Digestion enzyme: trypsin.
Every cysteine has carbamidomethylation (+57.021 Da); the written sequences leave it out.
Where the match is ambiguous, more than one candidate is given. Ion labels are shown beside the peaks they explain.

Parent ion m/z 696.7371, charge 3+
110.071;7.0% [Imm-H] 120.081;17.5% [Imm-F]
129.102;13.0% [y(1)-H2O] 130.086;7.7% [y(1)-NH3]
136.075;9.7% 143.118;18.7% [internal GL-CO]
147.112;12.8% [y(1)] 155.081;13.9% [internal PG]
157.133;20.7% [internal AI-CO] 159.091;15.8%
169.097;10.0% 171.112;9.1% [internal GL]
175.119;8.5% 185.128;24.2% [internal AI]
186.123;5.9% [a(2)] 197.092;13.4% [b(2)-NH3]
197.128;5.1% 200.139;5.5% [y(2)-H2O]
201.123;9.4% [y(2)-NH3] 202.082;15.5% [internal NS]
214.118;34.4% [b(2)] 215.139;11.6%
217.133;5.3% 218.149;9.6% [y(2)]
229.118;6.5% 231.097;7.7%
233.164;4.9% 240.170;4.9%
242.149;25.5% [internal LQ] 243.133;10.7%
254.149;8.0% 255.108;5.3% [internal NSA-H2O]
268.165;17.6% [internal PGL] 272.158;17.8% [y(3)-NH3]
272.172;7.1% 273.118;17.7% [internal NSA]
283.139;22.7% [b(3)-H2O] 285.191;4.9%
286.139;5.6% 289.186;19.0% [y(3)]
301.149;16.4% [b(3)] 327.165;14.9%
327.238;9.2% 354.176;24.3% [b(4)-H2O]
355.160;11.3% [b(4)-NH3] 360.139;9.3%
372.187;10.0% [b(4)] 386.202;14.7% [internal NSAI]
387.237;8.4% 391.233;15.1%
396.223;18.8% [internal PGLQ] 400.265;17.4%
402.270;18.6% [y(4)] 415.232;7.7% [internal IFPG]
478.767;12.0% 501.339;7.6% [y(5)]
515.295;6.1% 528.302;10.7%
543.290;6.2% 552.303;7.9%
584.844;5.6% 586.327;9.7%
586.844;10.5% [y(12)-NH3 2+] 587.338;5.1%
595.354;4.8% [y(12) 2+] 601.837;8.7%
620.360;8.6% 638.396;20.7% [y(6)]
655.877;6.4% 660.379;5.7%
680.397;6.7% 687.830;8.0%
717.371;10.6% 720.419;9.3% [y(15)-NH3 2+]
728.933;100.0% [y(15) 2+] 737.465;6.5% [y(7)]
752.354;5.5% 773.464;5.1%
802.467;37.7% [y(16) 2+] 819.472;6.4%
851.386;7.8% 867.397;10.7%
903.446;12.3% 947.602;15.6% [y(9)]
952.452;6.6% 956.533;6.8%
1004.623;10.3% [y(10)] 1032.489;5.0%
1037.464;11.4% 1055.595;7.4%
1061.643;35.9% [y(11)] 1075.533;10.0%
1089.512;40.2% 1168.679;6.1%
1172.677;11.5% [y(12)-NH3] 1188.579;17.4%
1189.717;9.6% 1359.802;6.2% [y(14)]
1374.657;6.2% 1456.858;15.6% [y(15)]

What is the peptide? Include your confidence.
VNSAIFPGLQGGPLVHVIAAK (confident)